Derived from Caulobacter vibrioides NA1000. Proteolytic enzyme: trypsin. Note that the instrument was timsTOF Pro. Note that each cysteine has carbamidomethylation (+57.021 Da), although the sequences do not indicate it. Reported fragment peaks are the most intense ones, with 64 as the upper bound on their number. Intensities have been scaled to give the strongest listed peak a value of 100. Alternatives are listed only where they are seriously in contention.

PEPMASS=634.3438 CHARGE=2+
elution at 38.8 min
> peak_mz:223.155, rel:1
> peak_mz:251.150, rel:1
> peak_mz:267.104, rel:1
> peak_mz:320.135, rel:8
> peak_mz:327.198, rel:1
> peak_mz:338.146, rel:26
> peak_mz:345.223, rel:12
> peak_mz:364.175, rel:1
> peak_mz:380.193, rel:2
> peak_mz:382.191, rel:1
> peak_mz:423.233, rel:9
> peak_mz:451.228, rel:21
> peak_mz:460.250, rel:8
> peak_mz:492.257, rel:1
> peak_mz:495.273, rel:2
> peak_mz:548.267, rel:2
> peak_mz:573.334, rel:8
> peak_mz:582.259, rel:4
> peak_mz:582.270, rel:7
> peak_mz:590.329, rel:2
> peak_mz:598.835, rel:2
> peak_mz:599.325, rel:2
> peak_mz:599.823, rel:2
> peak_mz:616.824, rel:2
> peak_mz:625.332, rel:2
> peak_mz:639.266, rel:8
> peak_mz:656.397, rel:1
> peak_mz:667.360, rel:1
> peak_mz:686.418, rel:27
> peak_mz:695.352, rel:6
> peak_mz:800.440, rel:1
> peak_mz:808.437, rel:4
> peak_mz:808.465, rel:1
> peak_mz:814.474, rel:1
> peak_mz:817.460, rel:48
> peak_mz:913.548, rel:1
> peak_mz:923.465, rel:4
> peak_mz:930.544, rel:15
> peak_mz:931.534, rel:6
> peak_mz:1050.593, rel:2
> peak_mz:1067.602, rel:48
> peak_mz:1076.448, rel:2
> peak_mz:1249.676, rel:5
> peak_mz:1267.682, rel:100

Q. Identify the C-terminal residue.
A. Arginine (R)

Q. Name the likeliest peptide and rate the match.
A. AEHLMLLDLGR
How sure: firm
Next best: none found

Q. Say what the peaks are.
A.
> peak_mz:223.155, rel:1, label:int HL-CO
> peak_mz:251.150, rel:1, label:int HL
> peak_mz:267.104, rel:1, label:?
> peak_mz:320.135, rel:8, label:b_3-H2O
> peak_mz:327.198, rel:1, label:?
> peak_mz:338.146, rel:26, label:b_3
> peak_mz:345.223, rel:12, label:y_3
> peak_mz:364.175, rel:1, label:?
> peak_mz:380.193, rel:2, label:int EHL
> peak_mz:382.191, rel:1, label:int HLM
> peak_mz:423.233, rel:9, label:a_4
> peak_mz:451.228, rel:21, label:b_4
> peak_mz:460.250, rel:8, label:y_4
> peak_mz:492.257, rel:1, label:?
> peak_mz:495.273, rel:2, label:int HLML
> peak_mz:548.267, rel:2, label:?
> peak_mz:573.334, rel:8, label:y_5
> peak_mz:582.259, rel:4, label:?
> peak_mz:582.270, rel:7, label:b_5
> peak_mz:590.329, rel:2, label:?
> peak_mz:598.835, rel:2, label:?
> peak_mz:599.325, rel:2, label:?
> peak_mz:599.823, rel:2, label:?
> peak_mz:616.824, rel:2, label:?
> peak_mz:625.332, rel:2, label:?
> peak_mz:639.266, rel:8, label:?
> peak_mz:656.397, rel:1, label:?
> peak_mz:667.360, rel:1, label:a_6
> peak_mz:686.418, rel:27, label:y_6
> peak_mz:695.352, rel:6, label:b_6
> peak_mz:800.440, rel:1, label:y_7-NH3
> peak_mz:808.437, rel:4, label:b_7
> peak_mz:808.465, rel:1, label:?
> peak_mz:814.474, rel:1, label:?
> peak_mz:817.460, rel:48, label:y_7
> peak_mz:913.548, rel:1, label:?
> peak_mz:923.465, rel:4, label:b_8
> peak_mz:930.544, rel:15, label:y_8
> peak_mz:931.534, rel:6, label:?
> peak_mz:1050.593, rel:2, label:?
> peak_mz:1067.602, rel:48, label:y_9
> peak_mz:1076.448, rel:2, label:?
> peak_mz:1249.676, rel:5, label:?
> peak_mz:1267.682, rel:100, label:prec

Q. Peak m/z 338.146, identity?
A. The peak at m/z 338.146 is the ion b_3, which here means the first 3 residues (AEH), charge 1+.